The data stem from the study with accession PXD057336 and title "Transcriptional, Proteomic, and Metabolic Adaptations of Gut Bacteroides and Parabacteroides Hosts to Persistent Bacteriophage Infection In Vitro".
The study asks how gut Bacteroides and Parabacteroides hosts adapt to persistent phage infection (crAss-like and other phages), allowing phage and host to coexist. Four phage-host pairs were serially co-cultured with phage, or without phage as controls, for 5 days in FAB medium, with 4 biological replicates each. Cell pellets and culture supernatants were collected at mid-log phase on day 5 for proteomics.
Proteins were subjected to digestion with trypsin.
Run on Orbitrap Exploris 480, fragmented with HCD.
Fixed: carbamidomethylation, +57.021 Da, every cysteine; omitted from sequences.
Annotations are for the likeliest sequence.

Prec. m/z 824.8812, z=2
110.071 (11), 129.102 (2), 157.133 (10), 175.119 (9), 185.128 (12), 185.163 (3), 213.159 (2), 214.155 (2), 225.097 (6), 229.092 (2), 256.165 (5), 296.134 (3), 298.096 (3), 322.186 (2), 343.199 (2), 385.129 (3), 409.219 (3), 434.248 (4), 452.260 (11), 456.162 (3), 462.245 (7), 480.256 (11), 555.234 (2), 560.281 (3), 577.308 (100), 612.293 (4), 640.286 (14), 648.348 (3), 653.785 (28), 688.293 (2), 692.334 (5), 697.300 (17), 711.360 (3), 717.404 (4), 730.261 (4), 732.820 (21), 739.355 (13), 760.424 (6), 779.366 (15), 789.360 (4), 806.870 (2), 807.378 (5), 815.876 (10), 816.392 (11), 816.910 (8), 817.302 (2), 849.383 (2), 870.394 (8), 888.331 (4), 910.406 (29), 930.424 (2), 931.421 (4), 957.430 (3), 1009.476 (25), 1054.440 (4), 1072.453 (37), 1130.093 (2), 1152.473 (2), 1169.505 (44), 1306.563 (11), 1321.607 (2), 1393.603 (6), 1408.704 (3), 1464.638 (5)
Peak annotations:
175.119  y1 +R
322.186  y2 +F
409.219  y3 +S
577.308  y5 +PA
692.334  y6 +D
779.366  y7 +S
910.406  y8 +M
1009.476  y9 +V
1306.563  y11 +HC
653.785  y11^2
1393.603  y12 +S
697.300  y12^2
1464.638  y13 +A
732.820  y13^2
789.360  y14^2 +I
185.128  b2 +AI
256.165  b3 +A
343.199  b4 +S
480.256  b5 +H
640.286  b6 +C
739.355  b7 +V
870.394  b8 +M
957.430  b9 +S
1072.453  b10 +D
1169.505  b11 +P
560.281  y5-NH3
1152.473  y10-NH3
688.293  y12-H2O^2
462.245  b5-H2O
1054.440  b10-H2O
157.133  a2
452.260  a5
612.293  a6
711.360  a7
815.876  prec-H2O^2
225.097  internal-SH
296.134  internal-ASH
298.096  internal-HC
385.129  internal-SHC
456.162  internal-ASHC
110.071  immonium H
Candidate sequences:
- AIASHCVMSDPASFR 99%
Molecular formula: C69H109N21O22S2
Calculated mass: 1647.7497 Da
Share of listed intensity explained: 86%
Bond coverage: 14 of 14
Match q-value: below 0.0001
Measured neutral mass: 1647.748 Da
Residues whose order the peaks leave open: none